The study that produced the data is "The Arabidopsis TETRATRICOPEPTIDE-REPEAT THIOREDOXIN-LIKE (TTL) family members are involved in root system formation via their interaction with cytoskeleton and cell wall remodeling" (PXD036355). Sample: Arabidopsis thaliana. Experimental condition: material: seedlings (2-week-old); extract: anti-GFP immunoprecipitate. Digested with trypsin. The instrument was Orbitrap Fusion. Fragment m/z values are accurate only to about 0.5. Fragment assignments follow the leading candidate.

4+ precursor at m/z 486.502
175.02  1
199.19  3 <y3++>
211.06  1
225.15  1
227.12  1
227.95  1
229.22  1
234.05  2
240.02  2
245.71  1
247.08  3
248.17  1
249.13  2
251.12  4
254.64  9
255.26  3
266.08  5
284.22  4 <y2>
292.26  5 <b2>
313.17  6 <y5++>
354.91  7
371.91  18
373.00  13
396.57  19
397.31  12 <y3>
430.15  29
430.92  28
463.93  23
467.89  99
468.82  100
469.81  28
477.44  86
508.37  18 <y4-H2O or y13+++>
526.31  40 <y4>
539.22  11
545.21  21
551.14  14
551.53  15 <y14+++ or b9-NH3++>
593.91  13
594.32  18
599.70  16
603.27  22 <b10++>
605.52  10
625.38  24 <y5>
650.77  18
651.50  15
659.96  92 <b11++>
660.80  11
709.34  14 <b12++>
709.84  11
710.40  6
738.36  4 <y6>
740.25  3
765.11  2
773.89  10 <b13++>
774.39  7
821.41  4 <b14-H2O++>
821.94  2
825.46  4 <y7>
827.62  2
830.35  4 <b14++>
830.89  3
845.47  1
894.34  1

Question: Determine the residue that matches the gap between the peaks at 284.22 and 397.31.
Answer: A residue mass of 113.08, that of leucine or isoleucine (L/I), matches the observed gap of 113.09.

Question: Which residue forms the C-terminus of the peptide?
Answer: The residue is lysine (K).

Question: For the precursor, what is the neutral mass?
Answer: Take the m/z, subtract 1.00728, multiply what remains by 4, and you get 1941.979 Da.

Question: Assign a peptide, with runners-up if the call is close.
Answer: YKEKESEHSSLVELHK 0.99

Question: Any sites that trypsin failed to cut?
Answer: Cleavage did not occur after K2 and K4; the total is 2.

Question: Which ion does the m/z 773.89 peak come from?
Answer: That's b13++ at m/z 773.89, in other words the first 13 residues (YKEKESEHSSLVE), charge 2+.

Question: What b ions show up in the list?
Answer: b2, b10, b11, b12, b13 and b14.

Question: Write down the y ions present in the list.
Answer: y2, y3, y4, y5, y6 and y7.